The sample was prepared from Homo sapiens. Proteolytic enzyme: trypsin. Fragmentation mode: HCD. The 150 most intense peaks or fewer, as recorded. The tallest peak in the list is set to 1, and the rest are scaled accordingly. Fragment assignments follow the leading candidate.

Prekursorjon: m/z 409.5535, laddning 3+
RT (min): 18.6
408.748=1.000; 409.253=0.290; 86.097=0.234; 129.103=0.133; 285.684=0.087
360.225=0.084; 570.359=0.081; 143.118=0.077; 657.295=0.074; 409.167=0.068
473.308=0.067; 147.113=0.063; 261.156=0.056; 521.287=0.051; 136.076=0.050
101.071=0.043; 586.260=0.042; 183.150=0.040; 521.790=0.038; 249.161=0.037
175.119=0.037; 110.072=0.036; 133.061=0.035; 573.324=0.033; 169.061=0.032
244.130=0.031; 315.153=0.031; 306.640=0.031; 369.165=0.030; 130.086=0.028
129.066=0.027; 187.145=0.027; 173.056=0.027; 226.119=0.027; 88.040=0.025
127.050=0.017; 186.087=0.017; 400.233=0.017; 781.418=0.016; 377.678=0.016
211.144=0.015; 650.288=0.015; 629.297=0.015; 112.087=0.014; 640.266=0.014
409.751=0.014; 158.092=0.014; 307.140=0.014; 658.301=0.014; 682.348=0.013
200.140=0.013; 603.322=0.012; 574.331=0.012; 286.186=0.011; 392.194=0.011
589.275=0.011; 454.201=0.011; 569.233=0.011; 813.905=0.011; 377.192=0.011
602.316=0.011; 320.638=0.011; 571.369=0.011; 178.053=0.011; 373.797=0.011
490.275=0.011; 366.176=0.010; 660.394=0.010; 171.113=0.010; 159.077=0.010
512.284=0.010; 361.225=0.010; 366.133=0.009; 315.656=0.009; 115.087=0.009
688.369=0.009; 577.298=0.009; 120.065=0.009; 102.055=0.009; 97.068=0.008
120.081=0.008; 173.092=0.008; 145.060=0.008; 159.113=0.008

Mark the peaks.
147.113 is y(1)+ +K | 261.156 is y(2)+ +N | 360.225 is y(3)+ +V | 473.308 is y(4)+ +I | 570.359 is y(5)+ +P | 285.684 is y(5)++ | 521.287 is y(9)++ | 186.087 is b(2)+ +GQ | 586.260 is b(5)+ +ERD | 657.295 is b(6)+ +A | 377.678 is b(7)++ +P | 129.103 is y(1)-H2O+ | 130.086 is y(1)-NH3+ | 244.130 is y(2)-NH3+ | 512.284 is y(9)-H2O++ | 169.061 is b(2)-NH3+ | 454.201 is b(4)-NH3+ | 569.233 is b(5)-NH3+ | 640.266 is b(6)-NH3+ | 320.638 is b(6)-NH3++ | 369.165 is b(7)-NH3++ | 158.092 is a(2)+ | 629.297 is a(6)+ | 183.150 is internal PI-CO | 211.144 is internal PI | 86.097 is immonium L/I | 88.040 is immonium D | 101.071 is immonium Q | 102.055 is immonium E | 112.087 is immonium R-NH3 | 286.186 is y(5)++ isotope | 361.225 is y(3)+ isotope | 521.790 is y(9)++ isotope | 658.301 is b(6)+ isotope

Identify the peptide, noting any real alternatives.
#1 GQERDAPIVNK: 0.99

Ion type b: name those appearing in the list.
b2, b5, b6 and b7.

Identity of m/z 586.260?
At m/z 586.260: b(5)+, corresponding to the first 5 residues (GQERD), charge 1+.

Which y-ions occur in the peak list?
y1, y2, y3, y4, y5 and y9.

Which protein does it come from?
Fibronectin (FN1, P02751), residues 1159 to 1169.